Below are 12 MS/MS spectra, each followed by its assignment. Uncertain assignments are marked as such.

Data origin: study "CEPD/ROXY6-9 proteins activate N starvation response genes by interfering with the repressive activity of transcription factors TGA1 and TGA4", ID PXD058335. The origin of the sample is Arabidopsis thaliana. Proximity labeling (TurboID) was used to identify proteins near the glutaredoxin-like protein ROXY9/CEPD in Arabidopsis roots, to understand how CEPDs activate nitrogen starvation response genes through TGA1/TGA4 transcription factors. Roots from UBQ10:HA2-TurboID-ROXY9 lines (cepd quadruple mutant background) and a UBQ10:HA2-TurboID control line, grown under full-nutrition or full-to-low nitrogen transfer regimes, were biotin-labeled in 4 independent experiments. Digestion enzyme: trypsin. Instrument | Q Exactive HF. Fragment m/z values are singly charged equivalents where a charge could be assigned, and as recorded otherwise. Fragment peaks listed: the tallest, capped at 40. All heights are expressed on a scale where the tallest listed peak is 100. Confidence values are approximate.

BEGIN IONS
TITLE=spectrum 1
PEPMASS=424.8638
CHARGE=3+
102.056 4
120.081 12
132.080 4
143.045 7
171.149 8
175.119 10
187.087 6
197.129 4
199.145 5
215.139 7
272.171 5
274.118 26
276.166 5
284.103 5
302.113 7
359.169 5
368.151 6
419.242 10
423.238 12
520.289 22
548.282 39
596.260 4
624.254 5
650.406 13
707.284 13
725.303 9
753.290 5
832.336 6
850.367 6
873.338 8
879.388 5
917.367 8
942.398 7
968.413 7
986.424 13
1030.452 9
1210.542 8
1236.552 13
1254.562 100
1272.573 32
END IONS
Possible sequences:
1. ELLTEEPFTR with a calcium ion in place of two protons (+37.947 Da); the site is not settled | 0.90
Assignments: 175.119 (y(1)) | 276.166 (y(2)) | 423.238 (y(3)) | 520.289 (y(4)) | 917.367 (y(7)) | 1030.452 (y(8)) | 624.254 (b(5)) | 753.290 (b(6)) | 850.367 (b(7)) | 832.336 (b(7)-H2O) | 102.056 (a(1)) | 215.139 (a(2)) | 596.260 (a(5)) | 725.303 (a(6)) | 1272.573 (precursor) | 120.081 (F immonium)

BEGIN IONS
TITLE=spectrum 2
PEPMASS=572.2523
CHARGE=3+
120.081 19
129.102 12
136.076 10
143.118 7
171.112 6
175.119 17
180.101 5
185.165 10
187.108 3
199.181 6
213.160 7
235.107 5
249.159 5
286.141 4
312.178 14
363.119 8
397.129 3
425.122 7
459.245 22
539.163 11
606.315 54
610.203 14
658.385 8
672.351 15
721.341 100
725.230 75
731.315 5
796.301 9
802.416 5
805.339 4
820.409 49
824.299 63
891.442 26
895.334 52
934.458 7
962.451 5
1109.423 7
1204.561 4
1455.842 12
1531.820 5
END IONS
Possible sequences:
1. C[Pyro-carbamidomethyl]SGHNADVAVDFFHR | 0.70
2. something else | 0.30
Assignments: 175.119 (y(1)) | 312.178 (y(2)) | 459.245 (y(3)) | 606.315 (y(4)) | 721.341 (y(5)) | 820.409 (y(6)) | 891.442 (y(7)) | 425.122 (b(4)) | 539.163 (b(5)) | 610.203 (b(6)) | 725.230 (b(7)) | 363.119 (b(7)^2) | 824.299 (b(8)) | 895.334 (b(9)) | 1109.423 (b(11)) | 397.129 (a(4)) | 796.301 (a(8)) | 143.118 (internal-VA-CO) | 171.112 (internal-VA) | 286.141 (internal-ADV) | 120.081 (F immonium)

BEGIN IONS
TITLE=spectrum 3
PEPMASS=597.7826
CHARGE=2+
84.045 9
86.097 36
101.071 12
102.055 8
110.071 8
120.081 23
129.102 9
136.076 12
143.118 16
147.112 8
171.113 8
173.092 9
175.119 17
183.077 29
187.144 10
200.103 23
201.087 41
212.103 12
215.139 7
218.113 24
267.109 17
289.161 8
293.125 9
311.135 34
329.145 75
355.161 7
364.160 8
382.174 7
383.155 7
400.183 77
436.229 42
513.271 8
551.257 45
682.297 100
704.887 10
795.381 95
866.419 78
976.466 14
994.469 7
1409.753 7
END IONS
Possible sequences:
1. [Formyl]-TAQALMDFNR | 0.60
2. T[Formyl]AQALMDFNR | 0.20
3. something else | 0.20
The doubt is over which residue is modified.
Assignments (top candidate): 175.119 (y(1)) | 289.161 (y(2)) | 436.229 (y(3)) | 551.257 (y(4)) | 682.297 (y(5)) | 795.381 (y(6)) | 866.419 (y(7)) | 994.469 (y(8)) | 201.087 (b(2)) | 329.145 (b(3)) | 400.183 (b(4)) | 513.271 (b(5)) | 976.466 (y(8)-H2O) | 183.077 (b(2)-H2O) | 311.135 (b(3)-H2O) | 382.174 (b(4)-H2O) | 383.155 (b(4)-NH3) | 102.055 (a(1)) | 173.092 (a(2)) | 200.103 (internal-AQ) | 84.045 (Q-NH3 immonium) | 86.097 (L/I immonium) | 101.071 (Q immonium) | 120.081 (F immonium)

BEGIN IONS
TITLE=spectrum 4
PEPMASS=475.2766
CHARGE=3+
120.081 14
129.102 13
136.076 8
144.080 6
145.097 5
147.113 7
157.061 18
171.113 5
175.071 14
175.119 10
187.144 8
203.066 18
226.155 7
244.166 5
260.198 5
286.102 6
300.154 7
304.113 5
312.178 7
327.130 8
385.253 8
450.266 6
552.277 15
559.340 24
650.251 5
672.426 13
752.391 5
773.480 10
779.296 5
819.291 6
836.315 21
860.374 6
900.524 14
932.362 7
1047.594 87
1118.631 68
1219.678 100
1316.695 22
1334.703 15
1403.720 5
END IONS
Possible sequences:
1. PKPGGDVTIGELLK | 0.99
Assignments: 147.113 (y(1)) | 260.198 (y(2)) | 187.144 (y(3)^2) | 559.340 (y(5)) | 672.426 (y(6)) | 773.480 (y(7)) | 226.155 (b(2)) | 552.277 (b(6)) | 752.391 (b(8)) | 129.102 (y(1)-H2O)

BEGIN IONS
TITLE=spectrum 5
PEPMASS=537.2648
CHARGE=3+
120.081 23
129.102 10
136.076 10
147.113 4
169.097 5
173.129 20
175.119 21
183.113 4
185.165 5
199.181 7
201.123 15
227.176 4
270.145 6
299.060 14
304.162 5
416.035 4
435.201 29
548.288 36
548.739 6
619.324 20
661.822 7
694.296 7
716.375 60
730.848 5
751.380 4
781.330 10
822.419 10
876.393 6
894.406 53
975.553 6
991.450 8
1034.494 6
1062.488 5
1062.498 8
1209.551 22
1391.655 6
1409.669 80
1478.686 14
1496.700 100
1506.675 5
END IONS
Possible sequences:
1. LSSLLNEDPAIMER and a sodium ion in place of a proton (+21.982 Da), position not fixed by the fragments | 0.90
Assignments: 175.119 (y(1)) | 304.162 (y(2)) | 435.201 (y(3)) | 548.288 (y(4)) | 619.324 (y(5)) | 716.375 (y(6)) | 548.739 (y(9)^2) | 1209.551 (y(10)) | 661.822 (y(11)^2) | 1409.669 (y(12)) | 1496.700 (y(13)) | 201.123 (b(2)) | 1062.498 (b(10)) | 1391.655 (y(12)-H2O) | 1478.686 (y(13)-H2O) | 183.113 (b(2)-H2O) | 270.145 (b(3)-H2O) | 173.129 (a(2)) | 169.097 (internal-PA) | 199.181 (internal-LL-CO) | 227.176 (internal-LL)

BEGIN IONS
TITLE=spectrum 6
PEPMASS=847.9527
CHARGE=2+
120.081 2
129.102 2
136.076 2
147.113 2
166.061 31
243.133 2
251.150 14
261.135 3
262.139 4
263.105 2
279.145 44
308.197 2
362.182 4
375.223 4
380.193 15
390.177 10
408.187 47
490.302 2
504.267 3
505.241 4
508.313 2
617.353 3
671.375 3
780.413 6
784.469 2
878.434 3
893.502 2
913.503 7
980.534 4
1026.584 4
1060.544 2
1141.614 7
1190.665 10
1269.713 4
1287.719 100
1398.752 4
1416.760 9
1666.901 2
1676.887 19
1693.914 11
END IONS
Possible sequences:
1. [Formyl]-HLEPPLSIYLELDK | 0.90
Assignments: 147.113 (y(1)) | 262.139 (y(2)) | 375.223 (y(3)) | 504.267 (y(4)) | 617.353 (y(5)) | 780.413 (y(6)) | 893.502 (y(7)) | 980.534 (y(8)) | 1190.665 (y(10)) | 1287.719 (y(11)) | 1416.760 (y(12)) | 166.061 (b(1)) | 279.145 (b(2)) | 408.187 (b(3)) | 505.241 (b(4)) | 129.102 (y(1)-H2O) | 1269.713 (y(11)-H2O) | 1398.752 (y(12)-H2O) | 261.135 (b(2)-H2O) | 390.177 (b(3)-H2O) | 1060.544 (b(9)-H2O) | 251.150 (a(2)) | 380.193 (a(3)) | 243.133 (internal-LE) | 308.197 (internal-PPL) | 508.313 (internal-PPLSI) | 671.375 (internal-PPLSIY) | 136.076 (Y immonium)

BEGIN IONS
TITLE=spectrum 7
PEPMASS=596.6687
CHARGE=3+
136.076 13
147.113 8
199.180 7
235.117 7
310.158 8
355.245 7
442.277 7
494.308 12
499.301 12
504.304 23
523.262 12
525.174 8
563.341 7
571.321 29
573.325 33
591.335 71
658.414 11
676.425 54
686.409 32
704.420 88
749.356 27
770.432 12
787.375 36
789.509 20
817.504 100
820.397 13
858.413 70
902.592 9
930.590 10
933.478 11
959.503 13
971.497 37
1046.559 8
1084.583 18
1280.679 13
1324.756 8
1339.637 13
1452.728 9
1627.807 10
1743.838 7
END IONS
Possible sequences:
1. RPIHSILIANN[Ammonia-loss]GMAAVK | 0.20
2. RPIHSILIAN[Ammonia-loss]NGMAAVK | 0.20
3. something else | 0.60
The doubt is over which residue is modified.
Assignments (top candidate): 147.113 (y(1)) | 787.375 (y(8)) | 858.413 (y(9)) | 971.497 (y(10)) | 1084.583 (y(11)) | 504.304 (b(4)) | 591.335 (b(5)) | 704.420 (b(6)) | 817.504 (b(7)) | 930.590 (b(8)) | 573.325 (b(5)-H2O) | 686.409 (b(6)-H2O) | 563.341 (a(5)) | 676.425 (a(6)) | 789.509 (a(7)) | 902.592 (a(8))

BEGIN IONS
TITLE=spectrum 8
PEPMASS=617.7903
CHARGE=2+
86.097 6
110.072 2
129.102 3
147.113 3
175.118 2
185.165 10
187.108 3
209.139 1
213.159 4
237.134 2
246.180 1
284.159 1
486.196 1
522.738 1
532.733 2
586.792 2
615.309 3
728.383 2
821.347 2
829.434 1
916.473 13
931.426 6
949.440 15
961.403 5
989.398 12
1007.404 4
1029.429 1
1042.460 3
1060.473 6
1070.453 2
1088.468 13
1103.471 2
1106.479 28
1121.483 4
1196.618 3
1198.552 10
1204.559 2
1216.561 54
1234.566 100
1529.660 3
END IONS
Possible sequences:
1. LGDGAAESLHVK with a calcium ion in place of two protons (+37.947 Da); the site is not settled | 0.40
2. something else | 0.60
Assignments: 147.113 (y(1)) | 246.180 (y(2)) | 949.440 (y(9)) | 532.733 (y(10)^2) | 1121.483 (y(11)) | 989.398 (b(10)) | 1088.468 (b(11)) | 129.102 (y(1)-H2O) | 931.426 (y(9)-H2O) | 1103.471 (y(11)-H2O) | 486.196 (b(10)-H2O^2) | 1070.453 (b(11)-H2O) | 961.403 (a(10)) | 1060.473 (a(11)) | 1234.566 (precursor) | 86.097 (L/I immonium) | 110.072 (H immonium)

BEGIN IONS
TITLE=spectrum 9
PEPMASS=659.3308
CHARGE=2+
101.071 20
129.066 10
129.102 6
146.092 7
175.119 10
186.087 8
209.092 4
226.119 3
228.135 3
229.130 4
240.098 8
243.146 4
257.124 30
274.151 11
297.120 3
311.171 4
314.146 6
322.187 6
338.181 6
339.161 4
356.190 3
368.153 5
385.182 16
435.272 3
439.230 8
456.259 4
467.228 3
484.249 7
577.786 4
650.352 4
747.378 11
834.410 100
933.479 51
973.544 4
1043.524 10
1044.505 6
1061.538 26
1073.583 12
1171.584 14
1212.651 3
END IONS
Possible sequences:
1. AGQQVSD[Dehydrated]GSALFR | 0.90
Assignments: 175.119 (y(1)) | 322.187 (y(2)) | 435.272 (y(3)) | 747.378 (y(7)) | 834.410 (y(8)) | 933.479 (y(9)) | 1061.538 (y(10)) | 129.066 (b(2)) | 257.124 (b(3)) | 385.182 (b(4)) | 484.249 (b(5)) | 1043.524 (y(10)-H2O) | 1044.505 (y(10)-NH3) | 1171.584 (y(11)-H2O) | 240.098 (b(3)-NH3) | 368.153 (b(4)-NH3) | 467.228 (b(5)-NH3) | 101.071 (a(2)) | 229.130 (a(3)) | 456.259 (a(5)) | 186.087 (internal-GQ) | 228.135 (internal-QV) | 314.146 (internal-GQQ) | 356.190 (internal-QQV)

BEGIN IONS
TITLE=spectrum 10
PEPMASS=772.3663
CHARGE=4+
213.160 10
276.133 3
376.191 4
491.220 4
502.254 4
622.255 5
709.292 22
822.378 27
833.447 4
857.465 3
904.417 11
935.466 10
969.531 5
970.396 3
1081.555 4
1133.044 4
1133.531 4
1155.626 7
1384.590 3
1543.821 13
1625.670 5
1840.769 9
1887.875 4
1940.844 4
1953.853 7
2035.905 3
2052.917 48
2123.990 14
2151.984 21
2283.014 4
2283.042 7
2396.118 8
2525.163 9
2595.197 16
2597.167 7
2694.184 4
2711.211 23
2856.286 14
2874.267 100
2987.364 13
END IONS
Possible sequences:
1. VLYDAEISQIHQSVTDTNVILSMDNSR with a calcium ion in place of two protons (+37.947 Da) (unlocalised) | 0.90
Assignments: 376.191 (y(3)) | 491.220 (y(4)) | 622.255 (y(5)) | 709.292 (y(6)) | 822.378 (y(7)) | 935.466 (y(8)) | 2283.042 (y(20)) | 2396.118 (y(21)) | 2525.163 (y(22)) | 904.417 (y(24)^3) | 2874.267 (y(25)) | 2987.364 (y(26)) | 213.160 (b(2)) | 2052.917 (b(18)) | 2151.984 (b(19)) | 1133.044 (b(20)^2) | 2711.211 (b(24)) | 1384.590 (y(12)-H2O) | 2856.286 (y(25)-H2O) | 2035.905 (b(18)-NH3) | 2694.184 (b(24)-NH3) | 2123.990 (a(19))

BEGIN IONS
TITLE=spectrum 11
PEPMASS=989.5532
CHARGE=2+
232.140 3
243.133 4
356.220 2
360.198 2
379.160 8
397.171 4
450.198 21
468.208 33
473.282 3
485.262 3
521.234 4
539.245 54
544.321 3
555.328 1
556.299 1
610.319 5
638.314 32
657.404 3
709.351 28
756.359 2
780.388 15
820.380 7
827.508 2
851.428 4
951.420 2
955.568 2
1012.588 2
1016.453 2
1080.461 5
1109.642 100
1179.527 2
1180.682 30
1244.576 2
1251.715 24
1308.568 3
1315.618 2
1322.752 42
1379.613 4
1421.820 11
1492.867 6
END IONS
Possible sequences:
1. QPSTAAVAAAPGGAAVLALQGR selected as M+1 | 0.95
Assignments: 232.140 (y(2)) | 360.198 (y(3)) | 473.282 (y(4)) | 544.321 (y(5)) | 657.404 (y(6)) | 827.508 (y(8)) | 955.568 (y(10)) | 1012.588 (y(11)) | 1109.642 (y(12)) | 555.328 (y(12)^2) | 1180.682 (y(13)) | 1251.715 (y(14)) | 1322.752 (y(15)) | 1421.820 (y(16)) | 1492.867 (y(17)) | 397.171 (b(4)-NH3) | 468.208 (b(5)-NH3) | 539.245 (b(6)-NH3) | 638.314 (b(7)-NH3) | 709.351 (b(8)-NH3) | 780.388 (b(9)-NH3) | 851.428 (b(10)-NH3)

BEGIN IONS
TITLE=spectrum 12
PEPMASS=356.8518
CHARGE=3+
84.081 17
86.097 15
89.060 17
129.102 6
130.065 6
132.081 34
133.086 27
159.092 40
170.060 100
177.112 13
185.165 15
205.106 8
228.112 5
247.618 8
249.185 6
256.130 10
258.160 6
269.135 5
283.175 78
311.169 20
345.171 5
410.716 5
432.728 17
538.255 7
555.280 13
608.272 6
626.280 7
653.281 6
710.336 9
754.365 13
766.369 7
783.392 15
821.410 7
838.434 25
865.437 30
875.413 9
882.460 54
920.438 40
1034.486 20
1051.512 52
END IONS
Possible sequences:
1. WVIDTIVGK plus a calcium ion in place of two protons (+37.947 Da), site not determined | 0.30
2. something else | 0.70
Assignments: 783.392 (y(7)) | 882.460 (y(8)) | 129.102 (y(1)-H2O) | 653.281 (y(6)-NH3) | 766.369 (y(7)-NH3) | 865.437 (y(8)-NH3) | 432.728 (y(8)-H2O^2) | 258.160 (a(2)) | 84.081 (K-NH3 immonium) | 86.097 (L/I immonium) | 159.092 (W immonium)